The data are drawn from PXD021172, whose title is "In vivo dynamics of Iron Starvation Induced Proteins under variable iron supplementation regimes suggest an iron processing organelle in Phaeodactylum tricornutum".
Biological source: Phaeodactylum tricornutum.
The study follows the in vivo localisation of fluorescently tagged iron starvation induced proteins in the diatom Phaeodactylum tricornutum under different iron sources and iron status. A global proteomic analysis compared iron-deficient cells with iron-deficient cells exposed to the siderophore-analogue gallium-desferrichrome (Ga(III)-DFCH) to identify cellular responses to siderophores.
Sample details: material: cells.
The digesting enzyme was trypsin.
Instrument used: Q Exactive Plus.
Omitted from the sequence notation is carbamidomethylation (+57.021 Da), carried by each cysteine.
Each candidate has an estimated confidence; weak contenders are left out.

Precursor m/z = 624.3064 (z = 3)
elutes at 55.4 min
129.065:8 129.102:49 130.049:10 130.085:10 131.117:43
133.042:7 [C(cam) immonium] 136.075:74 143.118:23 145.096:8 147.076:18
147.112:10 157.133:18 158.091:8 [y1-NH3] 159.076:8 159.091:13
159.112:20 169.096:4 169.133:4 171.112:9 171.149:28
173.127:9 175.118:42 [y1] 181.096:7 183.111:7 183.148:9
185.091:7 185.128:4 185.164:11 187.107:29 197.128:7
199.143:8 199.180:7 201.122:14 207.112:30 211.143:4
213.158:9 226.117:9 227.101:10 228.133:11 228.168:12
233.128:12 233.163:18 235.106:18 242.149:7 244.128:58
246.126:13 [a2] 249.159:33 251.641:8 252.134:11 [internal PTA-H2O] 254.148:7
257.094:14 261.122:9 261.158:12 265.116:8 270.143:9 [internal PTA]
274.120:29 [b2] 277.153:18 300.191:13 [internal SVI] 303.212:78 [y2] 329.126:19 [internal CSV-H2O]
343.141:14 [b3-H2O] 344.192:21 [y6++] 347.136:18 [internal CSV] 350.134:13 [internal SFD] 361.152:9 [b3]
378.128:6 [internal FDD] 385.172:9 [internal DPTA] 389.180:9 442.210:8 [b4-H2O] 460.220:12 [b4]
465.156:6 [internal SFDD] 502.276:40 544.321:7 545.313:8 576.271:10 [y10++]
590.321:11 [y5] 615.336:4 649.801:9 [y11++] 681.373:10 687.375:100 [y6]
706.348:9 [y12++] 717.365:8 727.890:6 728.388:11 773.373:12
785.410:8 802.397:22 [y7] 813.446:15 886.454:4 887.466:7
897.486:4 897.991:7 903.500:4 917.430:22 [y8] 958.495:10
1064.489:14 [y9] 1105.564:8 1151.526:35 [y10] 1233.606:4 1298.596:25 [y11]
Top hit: LCSVIFSFDDPTADKR
Probability: 99%
Modified residues: only the fixed ones
Molecular formula: C82H127N21O27S
Explained intensity: 38%
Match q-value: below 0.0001
Species: Phaeodactylum tricornutum
Residues whose order the peaks leave open: L1-C2, T12-D14